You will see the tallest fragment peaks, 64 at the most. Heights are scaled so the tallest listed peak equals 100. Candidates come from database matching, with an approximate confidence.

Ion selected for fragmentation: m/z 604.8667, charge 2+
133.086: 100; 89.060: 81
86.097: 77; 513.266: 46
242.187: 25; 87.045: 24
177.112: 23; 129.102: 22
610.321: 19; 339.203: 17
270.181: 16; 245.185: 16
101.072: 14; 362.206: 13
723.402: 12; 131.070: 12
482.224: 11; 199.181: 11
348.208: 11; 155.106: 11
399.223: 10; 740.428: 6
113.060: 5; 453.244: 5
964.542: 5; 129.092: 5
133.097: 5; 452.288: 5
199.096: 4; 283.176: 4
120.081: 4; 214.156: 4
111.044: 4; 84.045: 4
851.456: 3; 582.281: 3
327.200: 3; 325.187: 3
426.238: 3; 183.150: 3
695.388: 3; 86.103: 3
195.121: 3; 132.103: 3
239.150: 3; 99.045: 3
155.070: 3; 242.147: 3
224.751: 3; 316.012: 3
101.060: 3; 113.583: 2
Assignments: 132.103 [y1] | 245.185 [y2] | 270.181 [b2] | 399.223 [b3] | 513.266 [b4] | 610.321 [b5] | 723.402 [b6] | 851.456 [b7] | 964.542 [b8] | 129.102 [a1] | 242.187 [a2] | 325.187 [NPL internal] | 339.203 [PLQ internal] | 452.288 [PLQL internal] | 453.244 [NPLQ internal] | 84.045 [imm(E-H2O)] | 86.097 [imm(L/I)] | 101.072 [imm(Q)]
Suggested sequence: [+57.0215]-VLENPLQLLL (prob. 75%)

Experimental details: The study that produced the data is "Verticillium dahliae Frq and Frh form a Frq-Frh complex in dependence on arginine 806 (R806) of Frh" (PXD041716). The sample was obtained from Verticillium dahliae JR2. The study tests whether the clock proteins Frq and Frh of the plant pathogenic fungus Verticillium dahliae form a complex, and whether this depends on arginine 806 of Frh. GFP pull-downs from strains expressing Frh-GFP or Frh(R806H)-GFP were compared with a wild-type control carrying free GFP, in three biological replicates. Sample conditions: strain: JR2; material: mycelium; medium: simulated xylem medium; time: 2 days; extract: GFP pull-down eluate. Digestion of the proteins employed trypsin. Mass spectrometer used: Q Exactive HF. Fragment peaks have been charge-reduced to 1+ wherever their charge could be determined.